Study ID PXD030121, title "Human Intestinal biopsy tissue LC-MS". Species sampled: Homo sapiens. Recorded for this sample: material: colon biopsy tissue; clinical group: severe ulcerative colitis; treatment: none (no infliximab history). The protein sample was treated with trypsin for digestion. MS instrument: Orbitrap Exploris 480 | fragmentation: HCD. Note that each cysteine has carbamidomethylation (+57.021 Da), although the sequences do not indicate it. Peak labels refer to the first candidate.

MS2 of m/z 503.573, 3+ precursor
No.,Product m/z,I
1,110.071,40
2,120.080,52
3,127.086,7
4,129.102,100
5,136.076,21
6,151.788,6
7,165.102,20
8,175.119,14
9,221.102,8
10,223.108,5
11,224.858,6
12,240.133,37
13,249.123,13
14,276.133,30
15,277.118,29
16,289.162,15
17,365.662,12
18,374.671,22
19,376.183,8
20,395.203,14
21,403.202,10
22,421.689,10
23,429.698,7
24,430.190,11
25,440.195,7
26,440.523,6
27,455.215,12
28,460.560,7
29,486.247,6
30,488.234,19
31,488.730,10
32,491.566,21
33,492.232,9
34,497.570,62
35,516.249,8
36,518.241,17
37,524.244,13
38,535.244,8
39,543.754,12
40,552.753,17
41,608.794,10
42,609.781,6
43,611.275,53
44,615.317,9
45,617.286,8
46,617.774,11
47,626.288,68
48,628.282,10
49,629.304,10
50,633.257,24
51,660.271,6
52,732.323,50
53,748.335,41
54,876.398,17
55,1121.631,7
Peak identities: {"y1": 175.119, "y3": 395.203, "y4": 524.244, "y5": 611.275, "y6": 748.335, "y6 2+": 374.671, "y7": 876.398, "y8 2+": 488.234, "y9 2+": 552.753, "y10 2+": 626.288, "y11 3+": 460.560, "y6-H2O 2+": 365.662, "y7-H2O 2+": 429.698, "y7-NH3 2+": 430.190, "y9-H2O 2+": 543.754, "y10-H2O 2+": 617.286, "y10-NH3 2+": 617.774, "b2-H2O": 240.133, "b5-H2O": 615.317, "prec-H2O 3+": 497.570, "internal FE-CO": 249.123, "internal FE": 277.118, "internal FEV": 376.183, "H immonium": 110.071, "F immonium": 120.080, "Y immonium": 136.076}
Candidate sequences:
- EKFEVQHSEGYR (almost certain, 99%)
Modifications: none; Formula: C66H97N19O22; Monoisotopic mass: 1507.7056 Da; Explained intensity: 58%; Source protein: Nuclear distribution protein nudE homolog 1 (NDE1, Q9NXR1); Position in protein: 80-91; Precursor neutral mass: 1507.697 Da